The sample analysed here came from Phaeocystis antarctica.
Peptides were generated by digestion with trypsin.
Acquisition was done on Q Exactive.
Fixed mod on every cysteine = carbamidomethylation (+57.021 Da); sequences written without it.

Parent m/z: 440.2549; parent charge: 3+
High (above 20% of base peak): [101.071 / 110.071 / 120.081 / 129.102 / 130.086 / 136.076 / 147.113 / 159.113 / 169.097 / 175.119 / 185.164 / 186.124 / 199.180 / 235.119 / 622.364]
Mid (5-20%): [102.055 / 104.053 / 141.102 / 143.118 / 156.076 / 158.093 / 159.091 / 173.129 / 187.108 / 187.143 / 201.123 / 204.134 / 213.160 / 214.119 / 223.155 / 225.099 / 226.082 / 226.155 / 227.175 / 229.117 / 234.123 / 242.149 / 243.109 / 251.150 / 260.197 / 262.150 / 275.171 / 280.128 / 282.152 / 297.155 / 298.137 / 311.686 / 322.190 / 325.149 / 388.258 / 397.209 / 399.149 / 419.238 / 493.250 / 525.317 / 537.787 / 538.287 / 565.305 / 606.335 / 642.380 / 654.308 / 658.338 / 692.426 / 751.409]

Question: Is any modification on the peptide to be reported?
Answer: No, there is none to report.

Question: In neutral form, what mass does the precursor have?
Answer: It is 1317.743 Da, since (m/z − 1.00728) × 3 gives that value.

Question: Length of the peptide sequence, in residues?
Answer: It contains 12 residues.

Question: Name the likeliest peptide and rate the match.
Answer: LIQNVEPHLAGK
Conf.: 0.99
Other contenders: none in contention

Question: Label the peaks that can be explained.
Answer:
Q immonium: 101.071
E immonium: 102.055
H immonium: 110.071
y1-H2O+: 129.102
y1-NH3+: 130.086
y1+: 147.113
y2-H2O+: 186.124
y2-NH3+: 187.108
a2+: 199.180
y2+: 204.134
b2+: 227.175
internal LAG: 242.149
y3+: 275.171
y6++: 311.686
y4+: 388.258
internal PHLA: 419.238
y5+: 525.317
y10-H2O++: 537.787
y10-H2O++ isotope: 538.287
y6+: 622.364
y7+: 751.409

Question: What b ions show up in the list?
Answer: b2.

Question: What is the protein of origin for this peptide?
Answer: Polyadenylate-binding protein (PANT1444_LOCUS11531, A0A7S0ETD6), residues 509 to 520.

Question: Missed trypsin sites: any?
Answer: No missed cleavages.

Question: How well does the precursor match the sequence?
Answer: Computed m/z 440.2541, giving +1.8 ppm error.